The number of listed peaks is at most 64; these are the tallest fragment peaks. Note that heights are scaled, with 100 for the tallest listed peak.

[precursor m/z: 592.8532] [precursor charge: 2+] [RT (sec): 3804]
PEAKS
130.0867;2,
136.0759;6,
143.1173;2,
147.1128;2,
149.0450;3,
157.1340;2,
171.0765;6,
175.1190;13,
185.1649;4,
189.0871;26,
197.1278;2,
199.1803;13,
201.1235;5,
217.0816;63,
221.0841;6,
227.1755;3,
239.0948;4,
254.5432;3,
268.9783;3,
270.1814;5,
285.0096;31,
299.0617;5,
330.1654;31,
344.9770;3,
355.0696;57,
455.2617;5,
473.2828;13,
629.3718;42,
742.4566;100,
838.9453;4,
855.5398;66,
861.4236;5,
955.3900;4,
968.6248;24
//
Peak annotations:
ion	m/z
y1 +R	175.1190
y4 +NAL	473.2828
y5 +K(+27.99)	629.3718
y6 +I	742.4566
y7 +I	855.5398
y8 +L	968.6248
b2 +SE	217.0816
b3 +L	330.1654
a2	189.0871
LI-CO internal	199.1803
LI internal	227.1755
IK(+27.99) internal	270.1814
IK(+27.99)NA internal	455.2617
Putative peptide: SELIIK(+27.99)NALR (0.90)
PTMs: formylation on K6 | Molecular formula: C52H93N15O16 | Calculated monoisotopic mass: 1183.6925 Da | Mass error: -0.5 ppm | Backbone bonds with an ion: 6 of 9 | Organism: Mus musculus

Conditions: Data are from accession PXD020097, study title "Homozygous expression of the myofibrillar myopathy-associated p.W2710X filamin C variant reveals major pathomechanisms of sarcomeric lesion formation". Origin (species): Mus musculus. Conditions of this sample: material: soleus muscle fiber sarcoplasm, laser-microdissected; extract: tryptic digest. Protein cleavage by trypsin. Instrument: Q Exactive.